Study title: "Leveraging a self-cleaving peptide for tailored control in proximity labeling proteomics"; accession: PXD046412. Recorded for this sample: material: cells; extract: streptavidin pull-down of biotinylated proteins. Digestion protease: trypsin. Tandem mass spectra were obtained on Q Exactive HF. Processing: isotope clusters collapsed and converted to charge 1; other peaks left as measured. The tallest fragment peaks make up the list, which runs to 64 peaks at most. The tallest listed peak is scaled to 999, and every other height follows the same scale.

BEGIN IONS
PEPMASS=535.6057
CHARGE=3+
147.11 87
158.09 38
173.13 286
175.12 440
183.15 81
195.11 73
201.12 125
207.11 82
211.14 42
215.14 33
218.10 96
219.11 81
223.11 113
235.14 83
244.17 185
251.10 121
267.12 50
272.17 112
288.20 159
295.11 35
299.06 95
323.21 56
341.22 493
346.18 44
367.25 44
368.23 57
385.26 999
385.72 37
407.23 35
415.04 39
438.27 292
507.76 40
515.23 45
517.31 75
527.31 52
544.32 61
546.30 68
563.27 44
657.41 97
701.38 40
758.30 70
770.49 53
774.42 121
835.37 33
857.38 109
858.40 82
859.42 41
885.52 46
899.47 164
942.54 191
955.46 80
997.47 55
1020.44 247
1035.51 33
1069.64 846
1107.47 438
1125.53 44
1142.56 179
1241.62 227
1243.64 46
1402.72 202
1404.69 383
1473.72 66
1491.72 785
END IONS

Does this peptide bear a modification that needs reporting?
Negative.

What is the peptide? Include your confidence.
ISYVQDENRDPIR - 99%

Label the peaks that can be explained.
m/z 158.09: y1-NH3
m/z 173.13: a2
m/z 175.12: y1
m/z 183.15: PI-CO internal
m/z 201.12: b2
m/z 211.14: PI internal
m/z 223.11: SY-CO internal
m/z 251.10: SY internal
m/z 288.20: y2
m/z 346.18: b3-H2O
m/z 367.25: y3-H2O
m/z 368.23: y3-NH3
m/z 385.26: y3
m/z 385.72: y6++
m/z 507.76: y8++
m/z 515.23: DENR internal
m/z 563.27: y9-NH3++
m/z 899.47: y7
m/z 997.47: y8-NH3
m/z 1125.53: y9-NH3
m/z 1142.56: y9
m/z 1241.62: y10
m/z 1404.69: y11
m/z 1473.72: y12-H2O
m/z 1491.72: y12